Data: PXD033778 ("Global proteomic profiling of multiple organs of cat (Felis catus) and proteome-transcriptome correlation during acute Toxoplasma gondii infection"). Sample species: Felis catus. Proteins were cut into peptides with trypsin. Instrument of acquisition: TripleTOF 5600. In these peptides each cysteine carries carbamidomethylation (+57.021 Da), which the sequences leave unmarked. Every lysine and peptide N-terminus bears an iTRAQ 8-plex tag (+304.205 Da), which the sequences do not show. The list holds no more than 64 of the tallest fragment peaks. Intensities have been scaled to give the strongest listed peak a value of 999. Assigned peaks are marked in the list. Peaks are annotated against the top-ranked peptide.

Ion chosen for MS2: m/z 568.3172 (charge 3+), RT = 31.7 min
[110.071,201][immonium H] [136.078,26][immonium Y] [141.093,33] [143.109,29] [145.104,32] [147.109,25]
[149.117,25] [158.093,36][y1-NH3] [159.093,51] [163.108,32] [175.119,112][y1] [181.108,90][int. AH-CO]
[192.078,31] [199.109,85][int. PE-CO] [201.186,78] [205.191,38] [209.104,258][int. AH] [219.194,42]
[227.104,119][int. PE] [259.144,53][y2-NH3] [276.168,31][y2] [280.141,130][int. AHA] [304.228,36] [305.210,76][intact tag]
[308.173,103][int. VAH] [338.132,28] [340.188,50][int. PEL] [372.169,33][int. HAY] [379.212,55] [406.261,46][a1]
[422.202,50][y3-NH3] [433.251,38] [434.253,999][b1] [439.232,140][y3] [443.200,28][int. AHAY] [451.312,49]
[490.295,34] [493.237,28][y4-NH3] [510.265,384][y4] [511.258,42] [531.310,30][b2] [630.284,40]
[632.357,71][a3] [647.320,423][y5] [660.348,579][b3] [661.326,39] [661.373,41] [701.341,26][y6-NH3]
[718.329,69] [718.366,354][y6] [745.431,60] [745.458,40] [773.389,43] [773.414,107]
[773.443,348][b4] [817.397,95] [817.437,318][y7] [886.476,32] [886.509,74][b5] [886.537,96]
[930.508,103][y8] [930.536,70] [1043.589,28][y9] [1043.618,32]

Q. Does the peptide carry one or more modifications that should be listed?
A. No modification to report.

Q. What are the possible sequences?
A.
1. EPELLVAHAYTR (99%)